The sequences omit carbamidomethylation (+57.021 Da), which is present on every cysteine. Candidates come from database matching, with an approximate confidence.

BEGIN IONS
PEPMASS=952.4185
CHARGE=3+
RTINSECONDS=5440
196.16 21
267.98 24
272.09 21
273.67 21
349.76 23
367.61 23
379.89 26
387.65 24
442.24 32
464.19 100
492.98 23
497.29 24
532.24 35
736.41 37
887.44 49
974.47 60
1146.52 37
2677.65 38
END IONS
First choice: ITDAMICAGASGVSSCQGDSGGPLVCER
Match confidence: possible, 60%
Other contenders: something unlisted [possible, 40%]
Observed mass: 2854.234 Da
Fragment matches: {"464.19": "y3", "532.24": "b5", "887.44": "y8", "974.47": "y9", "1146.52": "y11"}

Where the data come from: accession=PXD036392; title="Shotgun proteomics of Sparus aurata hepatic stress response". The sample under study is from Sparus aurata. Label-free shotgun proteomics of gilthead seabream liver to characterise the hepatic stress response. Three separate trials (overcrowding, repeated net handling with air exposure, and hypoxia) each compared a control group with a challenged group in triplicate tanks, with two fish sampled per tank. Recorded for this sample: material: liver; trial: net handling; time: 45 days. Protease: trypsin. The mass spectrometer used for acquisition was Q Exactive.